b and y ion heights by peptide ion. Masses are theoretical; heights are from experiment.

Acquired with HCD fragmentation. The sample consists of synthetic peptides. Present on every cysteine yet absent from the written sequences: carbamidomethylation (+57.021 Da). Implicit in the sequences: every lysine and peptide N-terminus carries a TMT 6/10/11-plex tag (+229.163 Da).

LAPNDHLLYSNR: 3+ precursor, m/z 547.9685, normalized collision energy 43
{175.119, 36.01%} (y1)
{289.162, 5.00%} (y2)
{343.254, 41.99%} (b1)
{376.194, 12.00%} (y3)
{414.291, 85.01%} (b2)
{439.240, 24.00%} (b6++)
{495.782, 4.00%} (b7++)
{509.259, 3.00%} (y8++)
{539.257, 31.01%} (y4)
{625.387, 16.00%} (b4)
{652.341, 64.01%} (y5)
{740.414, 100.00%} (b5)
{765.425, 27.00%} (y6)
{902.484, 7.00%} (y7)

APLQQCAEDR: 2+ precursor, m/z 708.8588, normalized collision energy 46
{175.119, 100.00%} (y1)
{290.146, 37.99%} (y2)
{301.207, 75.00%} (b1)
{398.260, 16.00%} (b2)
{419.188, 5.00%} (y3)
{490.226, 11.00%} (y4)
{511.344, 40.99%} (b3)
{639.403, 27.00%} (b4)
{650.256, 9.00%} (y5)
{767.461, 7.00%} (b5)
{778.315, 7.00%} (y6)
{906.373, 7.00%} (y7)
{927.492, 2.00%} (b6)
{1019.457, 6.00%} (y8)
{1116.510, 17.00%} (y9)

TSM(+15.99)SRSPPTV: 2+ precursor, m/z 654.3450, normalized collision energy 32
{316.187, 10.00%} (y3)
{331.218, 21.00%} (b1)
{404.713, 21.00%} (b5++)
{413.239, 100.00%} (y4)
{418.250, 8.00%} (b2)
{448.229, 37.01%} (b6++)
{496.755, 4.00%} (b7++)
{500.271, 10.00%} (y5)
{545.282, 4.00%} (b8++)
{565.285, 4.00%} (b3)
{595.805, 27.00%} (b9++)
{656.373, 9.00%} (y6)
{743.405, 10.00%} (y7)
{808.418, 7.00%} (b5)
{895.451, 15.00%} (b6)
{977.472, 7.00%} (y9)
{1089.556, 12.00%} (b8)

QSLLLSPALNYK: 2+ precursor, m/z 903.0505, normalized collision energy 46
{358.229, 70.02%} (b1)
{376.276, 28.00%} (y1)
{445.261, 100.00%} (b2)
{539.339, 22.00%} (y2)
{558.345, 89.01%} (b3)
{653.382, 16.00%} (y3)
{671.429, 66.02%} (b4)
{766.466, 7.00%} (y4)
{784.513, 18.01%} (b5)
{837.503, 2.00%} (y5)
{871.545, 10.00%} (b6)
{934.556, 9.00%} (y6)
{1021.588, 3.00%} (y7)
{1039.635, 1.00%} (b8)

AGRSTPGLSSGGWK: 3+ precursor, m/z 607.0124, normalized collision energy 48
{257.669, 30.00%} (b3++)
{281.681, 1.00%} (y2++)
{301.207, 29.00%} (b1)
{310.192, 3.00%} (y3++)
{351.708, 5.00%} (b5++)
{358.229, 22.00%} (b2)
{376.276, 100.00%} (y1)
{428.746, 16.00%} (b7++)
{514.330, 8.00%} (b3)
{528.804, 4.00%} (b9++)
{562.355, 17.00%} (y2)
{572.320, 3.00%} (b10++)
{600.830, 5.00%} (b11++)
{601.362, 4.00%} (b4)
{619.377, 14.00%} (y3)
{629.341, 3.00%} (b12++)
{676.398, 21.00%} (y4)
{702.410, 3.00%} (b5)
{763.430, 14.00%} (y5)
{799.462, 1.00%} (b6)
{850.462, 14.00%} (y6)
{856.484, 7.00%} (b7)
{963.546, 2.00%} (y7)
{969.568, 1.00%} (b8)
{1020.568, 3.00%} (y8)
{1117.620, 4.00%} (y9)
{1200.653, 2.00%} (b11)
{1257.675, 2.00%} (b12)

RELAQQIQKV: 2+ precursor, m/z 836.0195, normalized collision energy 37
{386.271, 11.11%} (b1)
{475.344, 14.82%} (y2)
{478.280, 2.78%} (b6++)
{515.314, 4.63%} (b2)
{598.851, 2.78%} (b8++)
{603.403, 18.52%} (y3)
{699.435, 4.63%} (b4)
{716.487, 7.41%} (y4)
{777.480, 16.66%} (b9++)
{827.494, 100.00%} (b5)
{844.545, 6.48%} (y5)
{955.552, 3.70%} (b6)
{972.604, 2.78%} (y6)
{1043.641, 4.63%} (y7)
{1068.636, 3.70%} (b7)
{1196.695, 5.55%} (b8)
{1285.768, 6.48%} (y9)

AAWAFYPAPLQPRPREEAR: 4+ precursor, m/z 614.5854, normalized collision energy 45
{175.119, 22.00%} (y1)
{246.156, 25.00%} (y2)
{301.207, 25.00%} (b1)
{372.244, 58.01%} (b2)
{375.199, 6.00%} (y3)
{450.253, 4.00%} (y11+++)
{504.241, 3.00%} (y4)
{505.778, 2.00%} (y8++)
{506.283, 2.00%} (y13+++)
{558.324, 75.00%} (b3)
{626.349, 1.00%} (y10++)
{629.361, 100.00%} (b4)
{674.876, 6.00%} (y11++)
{710.394, 3.00%} (y12++)
{757.395, 3.00%} (y6)
{758.921, 5.00%} (y13++)
{776.429, 29.00%} (b5)
{939.493, 3.00%} (b6)
{1105.589, 2.00%} (b17++)

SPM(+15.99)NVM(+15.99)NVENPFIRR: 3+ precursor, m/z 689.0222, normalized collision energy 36
{166.114, 3.00%} (y2++)
{175.119, 81.01%} (y1)
{296.190, 2.00%} (y4++)
{317.202, 75.00%} (b1)
{331.220, 7.00%} (y2)
{344.716, 41.99%} (y5++)
{401.738, 100.00%} (y6++)
{444.304, 5.00%} (y3)
{466.259, 7.00%} (y7++)
{515.793, 11.00%} (y8++)
{561.290, 24.00%} (b3)
{572.815, 18.99%} (y9++)
{591.373, 3.00%} (y4)
{675.333, 45.00%} (b4)
{688.425, 87.01%} (y5)
{752.888, 5.00%} (y12++)
{774.402, 26.00%} (b5)
{802.468, 24.00%} (y6)
{921.437, 5.00%} (b6)
{931.511, 25.00%} (y7)
{1030.579, 6.00%} (y8)
{1035.480, 5.00%} (b7)
{1144.622, 12.00%} (y9)

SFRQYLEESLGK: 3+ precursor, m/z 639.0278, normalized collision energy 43
{273.694, 1.00%} (y3++)
{310.690, 30.00%} (b3++)
{317.202, 18.99%} (b1)
{374.719, 13.00%} (b4++)
{376.276, 35.01%} (y1)
{433.297, 100.00%} (y2)
{456.250, 13.00%} (b5++)
{464.271, 14.00%} (b2)
{512.792, 8.00%} (b6++)
{546.381, 26.00%} (y3)
{577.314, 20.00%} (b7++)
{620.372, 14.00%} (b3)
{633.413, 32.01%} (y4)
{641.835, 13.00%} (b8++)
{685.351, 8.00%} (b9++)
{741.893, 1.00%} (b10++)
{748.430, 2.00%} (b4)
{762.456, 15.00%} (y5)
{770.404, 1.00%} (b11++)
{891.498, 11.00%} (y6)
{911.494, 3.00%} (b5)
{1004.583, 3.00%} (y7)
{1024.578, 2.00%} (b6)
{1153.620, 3.00%} (b7)
{1167.646, 1.00%} (y8)
{1282.663, 2.00%} (b8)
{1369.695, 2.00%} (b9)

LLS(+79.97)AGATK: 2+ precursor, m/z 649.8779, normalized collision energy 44
{343.254, 100.00%} (b1)
{376.276, 45.00%} (y1)
{456.338, 29.00%} (b2)
{477.323, 26.00%} (y2)
{548.361, 11.00%} (y3)
{605.382, 23.00%} (y4)
{676.419, 14.00%} (y5)